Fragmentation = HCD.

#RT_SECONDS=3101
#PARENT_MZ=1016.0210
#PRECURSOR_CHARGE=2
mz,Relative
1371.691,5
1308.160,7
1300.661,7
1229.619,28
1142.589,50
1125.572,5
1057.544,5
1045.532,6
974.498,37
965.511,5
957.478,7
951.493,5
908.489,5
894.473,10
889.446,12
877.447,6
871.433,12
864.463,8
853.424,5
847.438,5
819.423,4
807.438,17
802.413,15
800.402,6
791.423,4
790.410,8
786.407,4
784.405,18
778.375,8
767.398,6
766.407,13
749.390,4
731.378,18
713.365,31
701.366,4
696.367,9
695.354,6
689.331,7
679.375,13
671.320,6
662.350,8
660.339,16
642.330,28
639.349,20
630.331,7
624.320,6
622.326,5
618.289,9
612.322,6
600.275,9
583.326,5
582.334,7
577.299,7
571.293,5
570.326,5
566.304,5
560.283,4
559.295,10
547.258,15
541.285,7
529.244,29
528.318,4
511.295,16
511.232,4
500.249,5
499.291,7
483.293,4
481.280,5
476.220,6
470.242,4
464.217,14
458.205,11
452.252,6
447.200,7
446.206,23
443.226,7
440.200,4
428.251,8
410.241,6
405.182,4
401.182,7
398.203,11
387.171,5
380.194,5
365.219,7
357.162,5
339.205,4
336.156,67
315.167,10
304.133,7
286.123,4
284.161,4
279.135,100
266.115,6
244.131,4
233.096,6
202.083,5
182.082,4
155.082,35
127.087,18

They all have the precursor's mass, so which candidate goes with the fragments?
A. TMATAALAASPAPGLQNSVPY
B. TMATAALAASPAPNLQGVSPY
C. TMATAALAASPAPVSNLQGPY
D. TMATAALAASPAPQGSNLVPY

The answer is C.

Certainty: near certain, 99%
Fragment ions: y1 = 182.082 | y2 = 279.135 | y3 = 336.156 | y4 = 464.217 | y5 = 577.299 | y7 = 778.375 | y8 = 877.447 | y9 = 974.498 | y10 = 1045.532 | y11 = 1142.589 | y12 = 1229.619 | y13 = 1300.661 | y14 = 1371.691 | b2 = 233.096 | b3 = 304.133 | b4 = 405.182 | b5 = 476.220 | b6 = 547.258 | b7 = 660.339 | b8 = 731.378 | b9 = 802.413 | b10 = 889.446 | b12 = 1057.544 | y4-H2O = 446.206 | y9-NH3 = 957.478 | y11-NH3 = 1125.572 | b3-H2O = 286.123 | b4-H2O = 387.171 | b5-H2O = 458.205 | b6-H2O = 529.244 | b7-H2O = 642.330 | b8-H2O = 713.365 | b9-H2O = 784.405 | b10-H2O = 871.433 | int. GP-CO = 127.087 | int. GP = 155.082 | int. SN = 202.083 | int. ATA = 244.131 | int. PVS = 284.161 | int. SNL = 315.167 | int. PAPV = 365.219 | int. PVSN = 398.203 | int. SNLQ = 443.226 | int. PAPVS = 452.252 | int. PVSNLQ = 639.349